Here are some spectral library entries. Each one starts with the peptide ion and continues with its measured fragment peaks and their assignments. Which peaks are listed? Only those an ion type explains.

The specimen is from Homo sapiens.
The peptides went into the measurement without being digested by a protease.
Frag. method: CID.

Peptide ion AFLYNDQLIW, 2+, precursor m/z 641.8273
205.10 12 y1
318.18 3 y2
332.20 2 b3
495.26 2 b4
609.30 2 b5
674.35 2 y5
788.40 9 y6
965.47 9 b8
1061.53 8 b9-NH3
1078.55 100 b9
Confidence in the match: secure

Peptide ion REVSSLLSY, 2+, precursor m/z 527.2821
182.08 27 y1
269.11 56 y2
436.74 40 b8 2+
669.35 13 y6
672.37 24 b6
785.45 100 b7
854.47 8 b8-H2O
872.48 66 b8
Confidence in the match: secure

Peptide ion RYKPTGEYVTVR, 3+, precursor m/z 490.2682
375.23 41 y3
407.72 14 b7-H2O 2+
416.72 20 b7 2+
448.26 36 b3
474.30 100 y4
637.37 85 y5
766.41 22 y6
823.43 34 y7
Confidence in the match: secure

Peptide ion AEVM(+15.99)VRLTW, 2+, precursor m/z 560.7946
205.10 17 y1
460.75 50 y7 2+
482.26 12 b5-CH4SO
575.33 18 y4
702.36 18 b6
815.45 28 b7
821.43 30 y6
916.49 100 b8
920.50 12 y7
Confidence in the match: secure

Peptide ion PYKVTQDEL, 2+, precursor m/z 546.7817
217.08 6 DE-CO internal
230.11 8 TQ internal
233.13 47 a2
243.13 37 y2-H2O
245.08 38 DE internal
261.12 37 b2
261.14 6 y2
345.14 7 TQD internal
376.17 12 y3
389.22 44 b3
407.71 21 b7-H2O 2+
416.71 48 b7 2+
470.28 16 b4-H2O
472.23 74 b8-H2O 2+
472.72 55 b8-NH3 2+
474.18 15 TQDE internal
481.23 100 b8 2+
486.22 18 y4-H2O
488.29 60 b4
504.23 29 y4
571.32 7 b5-H2O
589.33 33 b5
605.28 36 y5
686.33 5 y6-H2O
699.38 11 b6-H2O
704.34 52 y6
717.39 70 b6
961.46 30 b8
995.50 32 y8
Confidence in the match: secure

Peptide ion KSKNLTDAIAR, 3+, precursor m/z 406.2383
246.16 12 y2
336.70 8 b6 2+
359.24 29 y3
385.21 13 b7-H2O 2+
385.70 26 b7-NH3 2+
430.28 32 y4
535.80 14 y10-H2O 2+
544.80 74 y10 2+
545.30 100 y5
Confidence in the match: secure